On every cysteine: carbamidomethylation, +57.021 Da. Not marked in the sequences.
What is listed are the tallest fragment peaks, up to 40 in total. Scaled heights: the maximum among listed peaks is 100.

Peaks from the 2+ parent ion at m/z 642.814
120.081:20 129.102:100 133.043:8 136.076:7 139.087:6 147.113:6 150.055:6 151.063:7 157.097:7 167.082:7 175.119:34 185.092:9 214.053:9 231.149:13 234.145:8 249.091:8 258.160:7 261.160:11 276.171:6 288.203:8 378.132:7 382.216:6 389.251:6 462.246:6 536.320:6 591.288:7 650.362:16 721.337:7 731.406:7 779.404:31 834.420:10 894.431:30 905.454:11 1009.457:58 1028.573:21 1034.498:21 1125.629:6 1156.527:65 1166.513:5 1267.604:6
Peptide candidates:
1. KFDDENFTLR	99%
Formula: C57H85N15O19
Calculated mass: 1283.6146 Da
Matched intensity: 48%
Bond coverage: 9 of 9
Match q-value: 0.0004
Observed mass: 1283.613 Da
Order not shown by the fragments: none
Matched peaks: immonium F = 120.081; y_1 = 175.119; b_2-H2O = 258.160; b_2 = 276.171; y_2 = 288.203; internal-FDD = 378.132; y_3 = 389.251; y_4 = 536.320; y_5 = 650.362; y_6 = 779.404; y_7 = 894.431; y_8 = 1009.457; y_9 = 1156.527

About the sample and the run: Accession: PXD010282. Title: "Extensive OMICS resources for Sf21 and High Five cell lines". Species in the dataset: Spodoptera frugiperda and Trichoplusia ni. Proteins were subjected to digestion with trypsin. The peak lists were processed by MaxQuant, which moves fragments of known charge to their 1+ m/z.